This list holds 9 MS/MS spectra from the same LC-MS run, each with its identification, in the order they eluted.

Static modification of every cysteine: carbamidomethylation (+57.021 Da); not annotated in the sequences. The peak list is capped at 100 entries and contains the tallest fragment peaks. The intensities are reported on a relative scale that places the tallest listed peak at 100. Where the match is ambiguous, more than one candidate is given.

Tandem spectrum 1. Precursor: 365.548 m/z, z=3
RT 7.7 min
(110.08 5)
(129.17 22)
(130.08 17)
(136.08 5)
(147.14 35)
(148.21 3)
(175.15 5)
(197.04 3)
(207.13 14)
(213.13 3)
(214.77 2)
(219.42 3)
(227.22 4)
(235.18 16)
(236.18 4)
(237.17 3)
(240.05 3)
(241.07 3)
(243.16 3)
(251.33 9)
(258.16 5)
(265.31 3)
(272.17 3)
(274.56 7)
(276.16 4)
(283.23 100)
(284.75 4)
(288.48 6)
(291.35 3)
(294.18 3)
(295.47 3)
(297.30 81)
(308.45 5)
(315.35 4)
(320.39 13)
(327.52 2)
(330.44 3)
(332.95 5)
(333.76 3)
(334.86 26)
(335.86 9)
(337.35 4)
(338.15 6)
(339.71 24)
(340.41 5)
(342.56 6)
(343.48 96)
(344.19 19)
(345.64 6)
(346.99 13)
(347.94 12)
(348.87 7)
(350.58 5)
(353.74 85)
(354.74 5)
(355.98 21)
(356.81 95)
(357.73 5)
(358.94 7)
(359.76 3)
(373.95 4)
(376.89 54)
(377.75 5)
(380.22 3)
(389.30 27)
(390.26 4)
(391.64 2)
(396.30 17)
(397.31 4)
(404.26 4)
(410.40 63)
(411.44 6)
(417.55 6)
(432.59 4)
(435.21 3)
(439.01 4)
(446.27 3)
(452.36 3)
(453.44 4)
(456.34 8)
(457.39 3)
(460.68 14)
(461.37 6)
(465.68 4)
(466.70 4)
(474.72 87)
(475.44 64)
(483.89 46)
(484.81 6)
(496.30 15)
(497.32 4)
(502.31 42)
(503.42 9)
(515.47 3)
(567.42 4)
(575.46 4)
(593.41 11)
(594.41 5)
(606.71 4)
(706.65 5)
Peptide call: GRELHLLEK
Confidence in the match: 0.99
Identified fragments: 474.72 b8++, 353.74 b6++, 297.30 b5++, 410.40 b7++, 376.89 y6++, 502.31 y4, 147.14 y1, 389.30 y3, 129.17 y1-H2O, 320.39 y5++, 593.41 b5, 503.42 y4 isotope, 456.34 b4, 594.41 b5 isotope, 110.08 H immonium, 276.16 y2, 390.26 y3 isotope, 457.39 b4 isotope

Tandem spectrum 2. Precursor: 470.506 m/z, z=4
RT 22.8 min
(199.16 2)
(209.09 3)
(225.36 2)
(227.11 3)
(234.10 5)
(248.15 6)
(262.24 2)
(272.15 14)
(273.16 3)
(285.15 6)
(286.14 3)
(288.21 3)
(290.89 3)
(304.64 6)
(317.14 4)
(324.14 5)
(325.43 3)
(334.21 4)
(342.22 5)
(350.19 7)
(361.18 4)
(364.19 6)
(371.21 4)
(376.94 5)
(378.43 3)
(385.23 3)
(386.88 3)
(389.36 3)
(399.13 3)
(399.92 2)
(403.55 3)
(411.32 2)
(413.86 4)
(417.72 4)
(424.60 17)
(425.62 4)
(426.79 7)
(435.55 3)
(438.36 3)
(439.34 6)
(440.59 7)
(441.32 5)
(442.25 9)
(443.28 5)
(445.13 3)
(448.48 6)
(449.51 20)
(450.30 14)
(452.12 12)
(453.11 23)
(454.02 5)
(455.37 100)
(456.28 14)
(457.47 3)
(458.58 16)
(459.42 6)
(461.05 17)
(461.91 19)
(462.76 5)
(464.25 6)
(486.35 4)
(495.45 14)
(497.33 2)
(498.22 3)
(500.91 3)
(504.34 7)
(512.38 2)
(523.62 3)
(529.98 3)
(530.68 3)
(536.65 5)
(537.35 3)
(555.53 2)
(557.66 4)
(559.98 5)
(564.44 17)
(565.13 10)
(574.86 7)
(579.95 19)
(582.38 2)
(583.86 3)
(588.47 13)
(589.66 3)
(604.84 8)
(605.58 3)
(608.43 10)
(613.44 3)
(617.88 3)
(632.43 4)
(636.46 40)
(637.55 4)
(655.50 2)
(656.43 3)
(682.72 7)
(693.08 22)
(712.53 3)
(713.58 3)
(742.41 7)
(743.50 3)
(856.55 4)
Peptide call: RQPLIILRDEEEDPR
Confidence in the match: 0.99
Identified fragments: 455.37 b11+++, 636.46 y10++, 693.08 y11++, 579.95 y9++, 424.60 y10+++, 495.45 b4, 272.15 y2, 608.43 b5, 285.15 b2

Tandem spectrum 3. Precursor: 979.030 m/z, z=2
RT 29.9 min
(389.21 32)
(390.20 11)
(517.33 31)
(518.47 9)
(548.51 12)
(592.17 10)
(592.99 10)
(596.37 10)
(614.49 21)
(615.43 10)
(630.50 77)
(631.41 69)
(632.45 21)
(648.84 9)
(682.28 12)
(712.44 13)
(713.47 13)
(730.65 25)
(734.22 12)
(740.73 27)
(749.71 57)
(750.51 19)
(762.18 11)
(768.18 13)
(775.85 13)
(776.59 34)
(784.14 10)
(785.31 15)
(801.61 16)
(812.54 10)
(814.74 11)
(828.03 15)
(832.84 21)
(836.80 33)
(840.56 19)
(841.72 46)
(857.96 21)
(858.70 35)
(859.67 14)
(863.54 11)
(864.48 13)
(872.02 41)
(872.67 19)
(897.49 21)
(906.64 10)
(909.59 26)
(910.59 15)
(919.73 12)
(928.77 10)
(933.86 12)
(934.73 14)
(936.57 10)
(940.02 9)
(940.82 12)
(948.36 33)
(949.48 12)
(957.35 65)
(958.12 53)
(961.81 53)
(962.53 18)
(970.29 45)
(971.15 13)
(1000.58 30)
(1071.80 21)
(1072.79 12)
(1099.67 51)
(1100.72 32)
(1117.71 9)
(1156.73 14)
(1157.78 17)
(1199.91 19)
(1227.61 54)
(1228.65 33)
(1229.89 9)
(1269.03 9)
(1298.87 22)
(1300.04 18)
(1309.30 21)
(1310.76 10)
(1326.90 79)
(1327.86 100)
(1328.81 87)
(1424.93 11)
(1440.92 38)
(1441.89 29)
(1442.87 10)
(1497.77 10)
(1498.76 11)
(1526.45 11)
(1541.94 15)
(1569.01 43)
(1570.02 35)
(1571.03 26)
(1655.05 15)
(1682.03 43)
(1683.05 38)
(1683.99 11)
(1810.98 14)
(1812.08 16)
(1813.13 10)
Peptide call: TLATSRPLCVGAVNGALEK
Confidence in the match: 0.99
Identified fragments: 1327.86 y13, 1328.81 y13 isotope, 1326.90 b13, 630.50 b6, 957.35 y10, 749.71 b15++, 1227.61 b12, 1099.67 b10, 841.72 b17++, 970.29 p-H2O++, 1569.01 b16, 1682.03 b17, 872.02 y17++, 1440.92 b14, 1683.05 b17 isotope, 1570.02 b16 isotope, 858.70 y9, 836.80 y16++, 1228.65 b12 isotope, 389.21 y3, 1100.72 b10 isotope, 517.33 y5, 1000.58 b9, 1441.89 b14 isotope, 730.65 y7, 614.49 y6-NH3 or b12++, 840.56 b8, 1812.08 b18 isotope, 801.61 y8, 1810.98 b18, 859.67 y9 isotope, 1156.73 b11, 713.47 y7-NH3, 390.20 y3 isotope, 1498.76 b15 isotope, 928.77 y18++, 1310.76 y13-NH3, 812.54 a8, 1497.77 b15, 518.47 y5 isotope, 1117.71 y11

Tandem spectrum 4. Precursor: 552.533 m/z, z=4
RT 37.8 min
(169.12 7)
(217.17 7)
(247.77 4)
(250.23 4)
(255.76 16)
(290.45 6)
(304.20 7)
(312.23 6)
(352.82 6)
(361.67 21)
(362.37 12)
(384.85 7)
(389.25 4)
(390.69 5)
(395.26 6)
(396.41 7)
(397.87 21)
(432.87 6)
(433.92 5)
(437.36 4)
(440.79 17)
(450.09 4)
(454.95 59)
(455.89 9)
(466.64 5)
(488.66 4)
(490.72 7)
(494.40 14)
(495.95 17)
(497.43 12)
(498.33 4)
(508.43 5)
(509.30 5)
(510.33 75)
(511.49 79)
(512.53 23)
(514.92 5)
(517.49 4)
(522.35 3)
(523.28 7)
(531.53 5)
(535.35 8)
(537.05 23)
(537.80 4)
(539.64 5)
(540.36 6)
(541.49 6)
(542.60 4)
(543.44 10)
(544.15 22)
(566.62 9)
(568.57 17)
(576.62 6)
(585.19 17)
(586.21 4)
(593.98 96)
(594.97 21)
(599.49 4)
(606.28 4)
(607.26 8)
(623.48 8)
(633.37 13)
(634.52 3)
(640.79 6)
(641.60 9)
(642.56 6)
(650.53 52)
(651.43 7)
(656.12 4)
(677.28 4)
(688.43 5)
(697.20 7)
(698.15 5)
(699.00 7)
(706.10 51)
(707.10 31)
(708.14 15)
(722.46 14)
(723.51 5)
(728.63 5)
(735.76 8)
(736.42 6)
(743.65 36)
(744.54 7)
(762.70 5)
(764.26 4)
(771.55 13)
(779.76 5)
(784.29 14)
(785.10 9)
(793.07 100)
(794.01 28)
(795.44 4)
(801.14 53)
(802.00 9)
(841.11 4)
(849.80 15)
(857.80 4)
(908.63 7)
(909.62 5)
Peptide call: TRHVLDWLNYDGNLPTHR
Confidence in the match: 0.99
Identified fragments: 793.07 b13++, 593.98 y10++, 511.49 b8++, 510.33 y4, 454.95 b7++, 801.14 y13++, 650.53 y11++, 743.65 y12++, 537.05 y9++, 361.67 b6++, 397.87 y7++, 568.57 b9++, 255.76 y4++, 849.80 b14++, 494.40 b4, 722.46 b6, 735.76 b12++, 623.48 y5, 908.63 b7, 723.51 b6 isotope

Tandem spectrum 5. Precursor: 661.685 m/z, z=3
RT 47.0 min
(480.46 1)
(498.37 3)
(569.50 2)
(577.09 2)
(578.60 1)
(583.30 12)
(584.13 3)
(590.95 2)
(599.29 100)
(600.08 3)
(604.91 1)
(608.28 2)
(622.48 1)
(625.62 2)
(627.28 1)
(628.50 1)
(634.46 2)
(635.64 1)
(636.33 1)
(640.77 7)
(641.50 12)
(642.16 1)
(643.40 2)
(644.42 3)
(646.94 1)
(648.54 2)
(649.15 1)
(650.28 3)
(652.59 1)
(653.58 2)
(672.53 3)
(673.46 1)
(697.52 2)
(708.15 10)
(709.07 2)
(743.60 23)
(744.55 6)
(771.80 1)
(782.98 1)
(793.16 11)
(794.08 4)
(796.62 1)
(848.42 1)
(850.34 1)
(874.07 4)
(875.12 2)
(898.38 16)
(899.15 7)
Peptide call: TSPLVAAYKPCGLPYFAK
Confidence in the match: 0.90
Identified fragments: 599.29 y16+++, 743.60 y13++, 898.38 y16++, 793.16 y14++, 708.15 y12++, 640.77 b7, 672.53 y11++, 498.37 b5, 625.62 y5

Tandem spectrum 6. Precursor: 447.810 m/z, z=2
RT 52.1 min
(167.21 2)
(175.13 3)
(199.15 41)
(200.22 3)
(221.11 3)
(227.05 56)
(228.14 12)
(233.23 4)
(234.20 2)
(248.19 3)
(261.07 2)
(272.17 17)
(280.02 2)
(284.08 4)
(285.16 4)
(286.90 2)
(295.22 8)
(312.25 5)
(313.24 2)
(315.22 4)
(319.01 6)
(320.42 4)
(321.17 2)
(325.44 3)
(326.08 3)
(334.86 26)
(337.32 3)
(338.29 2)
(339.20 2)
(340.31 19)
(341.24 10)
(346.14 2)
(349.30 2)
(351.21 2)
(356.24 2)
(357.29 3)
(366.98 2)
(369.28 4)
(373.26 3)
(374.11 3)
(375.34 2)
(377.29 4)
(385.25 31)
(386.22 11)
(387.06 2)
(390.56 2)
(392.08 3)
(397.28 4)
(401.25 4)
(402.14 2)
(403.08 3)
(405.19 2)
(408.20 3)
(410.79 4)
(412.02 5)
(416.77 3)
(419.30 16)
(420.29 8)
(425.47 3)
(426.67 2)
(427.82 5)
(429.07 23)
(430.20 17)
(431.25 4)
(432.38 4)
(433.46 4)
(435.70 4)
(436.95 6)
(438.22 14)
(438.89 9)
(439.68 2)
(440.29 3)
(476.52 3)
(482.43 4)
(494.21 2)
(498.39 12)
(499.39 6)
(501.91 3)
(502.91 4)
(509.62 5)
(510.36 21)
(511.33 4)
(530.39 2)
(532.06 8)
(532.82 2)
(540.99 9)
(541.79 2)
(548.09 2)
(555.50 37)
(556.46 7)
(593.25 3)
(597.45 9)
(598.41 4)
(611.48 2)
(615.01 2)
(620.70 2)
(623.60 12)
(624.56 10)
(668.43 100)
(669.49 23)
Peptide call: LLLGLLPR
Confidence in the match: 0.99
Identified fragments: 668.43 y6, 227.05 b2, 199.15 a2, 555.50 y5, 385.25 y3, 334.86 y6++, 669.49 y6 isotope, 510.36 b5, 340.31 b3, 272.17 y2, 623.60 b6, 498.39 y4, 386.22 y3 isotope, 438.89 p-H2O++, 556.46 y5 isotope, 499.39 y4 isotope, 312.25 a3, 397.28 b4, 511.33 b5 isotope, 175.13 y1

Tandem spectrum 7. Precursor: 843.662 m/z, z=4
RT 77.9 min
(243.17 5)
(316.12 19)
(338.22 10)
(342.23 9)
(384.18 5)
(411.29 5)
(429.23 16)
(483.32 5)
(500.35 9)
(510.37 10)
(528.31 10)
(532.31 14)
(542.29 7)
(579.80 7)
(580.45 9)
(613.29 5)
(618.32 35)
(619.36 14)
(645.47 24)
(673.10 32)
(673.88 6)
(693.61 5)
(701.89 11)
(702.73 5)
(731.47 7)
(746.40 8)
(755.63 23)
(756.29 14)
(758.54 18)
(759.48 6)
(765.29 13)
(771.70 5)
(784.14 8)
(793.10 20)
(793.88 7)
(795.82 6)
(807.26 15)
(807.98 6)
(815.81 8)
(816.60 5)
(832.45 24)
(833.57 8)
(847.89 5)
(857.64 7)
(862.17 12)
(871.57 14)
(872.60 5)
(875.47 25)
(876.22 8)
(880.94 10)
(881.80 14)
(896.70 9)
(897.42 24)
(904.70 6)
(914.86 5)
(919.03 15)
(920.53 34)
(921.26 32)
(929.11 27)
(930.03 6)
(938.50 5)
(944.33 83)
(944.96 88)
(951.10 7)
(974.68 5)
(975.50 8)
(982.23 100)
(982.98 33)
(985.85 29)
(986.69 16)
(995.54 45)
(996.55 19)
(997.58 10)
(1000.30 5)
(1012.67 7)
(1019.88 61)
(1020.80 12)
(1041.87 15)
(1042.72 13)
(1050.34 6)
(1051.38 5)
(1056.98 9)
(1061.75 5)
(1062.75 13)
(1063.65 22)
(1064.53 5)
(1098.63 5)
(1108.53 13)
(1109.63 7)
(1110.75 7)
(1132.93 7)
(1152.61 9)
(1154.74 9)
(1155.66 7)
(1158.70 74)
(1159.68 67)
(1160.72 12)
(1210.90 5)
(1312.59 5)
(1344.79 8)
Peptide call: DAELLAAMHAEHIIDEFGYHIYTLPSMQR
Confidence in the match: 0.99
Identified fragments: 982.23 b18++ or y25+++, 944.96 b17-H2O++, 944.33 y24+++, 1019.88 y26+++, 995.54 y8, 618.32 y5, 985.85 y16++, 929.11 y15++, 832.45 y7, 645.47 b12++, 755.63 b20+++, 996.55 y8 isotope, 316.12 b3, 758.54 b14++, 429.23 b4, 919.03 b24+++, 619.36 y5 isotope, 871.57 y14++ or b16-H2O++, 1108.53 y9, 1062.75 y27+++, 701.89 b13++, 1152.61 b11, 815.81 b15++, 833.57 y7 isotope, 1344.79 y22++, 1110.75 y18++, 542.29 b5, 1109.63 y9 isotope, 731.47 y6, 613.29 b6, 411.29 b4-H2O

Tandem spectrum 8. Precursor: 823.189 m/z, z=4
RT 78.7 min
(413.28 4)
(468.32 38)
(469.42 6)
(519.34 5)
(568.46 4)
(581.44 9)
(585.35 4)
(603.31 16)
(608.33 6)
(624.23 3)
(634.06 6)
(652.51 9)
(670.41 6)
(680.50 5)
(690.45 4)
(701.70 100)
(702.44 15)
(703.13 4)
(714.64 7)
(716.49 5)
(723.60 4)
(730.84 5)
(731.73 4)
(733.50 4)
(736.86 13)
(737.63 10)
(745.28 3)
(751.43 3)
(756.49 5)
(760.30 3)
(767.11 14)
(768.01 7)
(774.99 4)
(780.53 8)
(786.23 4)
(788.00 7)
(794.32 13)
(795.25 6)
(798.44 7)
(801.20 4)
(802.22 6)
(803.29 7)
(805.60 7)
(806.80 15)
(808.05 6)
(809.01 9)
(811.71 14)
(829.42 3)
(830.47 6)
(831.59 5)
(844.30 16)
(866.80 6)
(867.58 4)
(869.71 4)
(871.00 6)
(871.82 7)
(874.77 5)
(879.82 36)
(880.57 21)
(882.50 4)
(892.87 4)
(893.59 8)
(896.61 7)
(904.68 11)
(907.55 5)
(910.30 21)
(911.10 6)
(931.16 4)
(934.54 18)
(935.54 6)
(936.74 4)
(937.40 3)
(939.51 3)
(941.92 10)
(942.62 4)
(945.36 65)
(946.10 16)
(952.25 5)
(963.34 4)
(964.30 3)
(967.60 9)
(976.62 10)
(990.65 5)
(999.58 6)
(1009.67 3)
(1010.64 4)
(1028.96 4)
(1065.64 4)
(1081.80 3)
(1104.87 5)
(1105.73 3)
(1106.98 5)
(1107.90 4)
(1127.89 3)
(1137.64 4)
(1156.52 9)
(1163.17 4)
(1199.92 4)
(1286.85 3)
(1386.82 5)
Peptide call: YINIVSPTDVAANISAGAMPPEANVAAALPVPR
Confidence in the match: 0.90
Identified fragments: 701.70 y14++, 945.36 b19++, 468.32 y4, 879.82 b18++, 910.30 y19++, 844.30 b17++, 603.31 b5, 767.11 y15++, 794.32 y8, 581.44 y5, 1156.52 b11-NH3, 652.51 y6, 893.59 y9, 795.25 y8 isotope, 469.42 y4 isotope, 690.45 b6, 723.60 y7

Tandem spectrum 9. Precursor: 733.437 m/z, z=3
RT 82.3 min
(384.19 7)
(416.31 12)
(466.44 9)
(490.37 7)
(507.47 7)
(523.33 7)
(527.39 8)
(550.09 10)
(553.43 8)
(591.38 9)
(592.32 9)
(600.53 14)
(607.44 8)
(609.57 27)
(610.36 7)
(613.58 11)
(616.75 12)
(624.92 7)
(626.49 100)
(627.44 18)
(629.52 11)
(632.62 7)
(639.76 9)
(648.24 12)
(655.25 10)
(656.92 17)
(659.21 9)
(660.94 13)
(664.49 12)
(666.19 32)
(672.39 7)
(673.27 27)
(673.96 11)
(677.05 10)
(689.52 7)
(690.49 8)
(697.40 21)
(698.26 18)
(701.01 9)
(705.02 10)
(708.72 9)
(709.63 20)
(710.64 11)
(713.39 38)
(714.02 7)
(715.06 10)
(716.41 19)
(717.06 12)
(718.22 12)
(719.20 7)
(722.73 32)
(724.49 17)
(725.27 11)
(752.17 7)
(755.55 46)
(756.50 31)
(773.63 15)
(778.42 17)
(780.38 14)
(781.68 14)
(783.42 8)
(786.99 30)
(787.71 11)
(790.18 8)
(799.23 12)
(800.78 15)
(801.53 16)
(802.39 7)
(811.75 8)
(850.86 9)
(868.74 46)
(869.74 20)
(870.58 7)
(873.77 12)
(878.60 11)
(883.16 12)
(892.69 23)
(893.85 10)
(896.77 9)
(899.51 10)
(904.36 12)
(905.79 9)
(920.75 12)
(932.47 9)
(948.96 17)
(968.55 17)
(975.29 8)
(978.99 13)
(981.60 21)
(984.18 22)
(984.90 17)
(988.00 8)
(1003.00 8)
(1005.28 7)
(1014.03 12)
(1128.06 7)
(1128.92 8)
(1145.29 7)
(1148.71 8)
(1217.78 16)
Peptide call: IRGLELVTTSFLLEPLLAGR
Confidence in the match: 0.99
Identified fragments: 626.49 y6, 755.55 y7, 868.74 y8, 713.39 b13-H2O++, 666.19 b12++, 722.73 b13++, 786.99 b14++, 984.18 b18++, 981.60 y9, 709.63 y13++, 869.74 y8 isotope, 627.44 y6 isotope, 948.96 b17++, 1217.78 b11, 781.68 b7, 416.31 y4, 664.49 b6-H2O, 659.21 y12++

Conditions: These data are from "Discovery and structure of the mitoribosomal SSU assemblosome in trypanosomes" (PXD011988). Sample organism: Trypanosoma brucei brucei TREU927. The protease here was trypsin. MS instrument: LTQ Orbitrap Elite. Fragment tolerance: 0.5 m/z.